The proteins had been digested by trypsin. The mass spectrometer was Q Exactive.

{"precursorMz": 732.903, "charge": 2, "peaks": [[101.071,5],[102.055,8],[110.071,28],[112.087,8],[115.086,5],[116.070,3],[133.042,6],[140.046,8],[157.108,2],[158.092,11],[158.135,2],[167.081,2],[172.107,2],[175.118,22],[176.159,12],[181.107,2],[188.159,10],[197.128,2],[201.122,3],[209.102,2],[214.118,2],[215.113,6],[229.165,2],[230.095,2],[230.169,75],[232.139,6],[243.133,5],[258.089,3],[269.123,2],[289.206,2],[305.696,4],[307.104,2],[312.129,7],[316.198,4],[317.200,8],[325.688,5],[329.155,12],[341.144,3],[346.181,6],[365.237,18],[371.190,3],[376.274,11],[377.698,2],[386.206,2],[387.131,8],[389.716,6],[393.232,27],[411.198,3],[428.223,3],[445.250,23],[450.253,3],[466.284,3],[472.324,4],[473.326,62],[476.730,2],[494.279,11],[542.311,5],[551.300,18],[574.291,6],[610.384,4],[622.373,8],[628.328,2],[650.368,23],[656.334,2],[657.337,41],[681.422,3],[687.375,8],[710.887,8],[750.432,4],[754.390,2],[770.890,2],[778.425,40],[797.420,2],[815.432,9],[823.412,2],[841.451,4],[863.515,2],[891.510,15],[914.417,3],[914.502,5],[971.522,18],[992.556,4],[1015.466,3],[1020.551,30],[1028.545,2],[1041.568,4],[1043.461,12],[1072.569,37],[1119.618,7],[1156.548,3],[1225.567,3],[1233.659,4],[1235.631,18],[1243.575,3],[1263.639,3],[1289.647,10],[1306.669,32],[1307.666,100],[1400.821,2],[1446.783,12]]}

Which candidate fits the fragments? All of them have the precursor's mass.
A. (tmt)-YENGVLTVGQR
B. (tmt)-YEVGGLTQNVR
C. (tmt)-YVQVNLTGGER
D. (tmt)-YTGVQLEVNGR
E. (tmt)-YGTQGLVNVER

(D)
Matched ions (b and y): 3 for A, 3 for B, 3 for C, 19 for D and 6 for E.

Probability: 0.99
What each peak is: 230.169: intact tag, 778.425: b5+, 1072.569: y10+, 1020.551: b7+, 393.232: b1+, 650.368: b4+, 445.250: y4+, 175.118: y1+, 365.237: a1+, 551.300: b3+, 971.522: y9+, 891.510: b6+, 329.155: y3-NH3+, 494.279: b2+, 158.092: y1-NH3+, 815.432: y7+, 102.055: Imm-E, 112.087: Imm-R-NH3, 622.373: a4+, 687.375: y6+, 1119.618: b8+, 232.139: y2+, 574.291: y5+, 346.181: y3+, 215.113: y2-NH3+, 101.071: Imm-Q, 914.502: y8+, 750.432: a5+, 992.556: a7+, 1233.659: b9+, 466.284: a2+, 371.190: QLE internal, 428.223: y4-NH3+, 797.420: y7-H2O+, 157.108: y1-H2O+, 863.515: a6+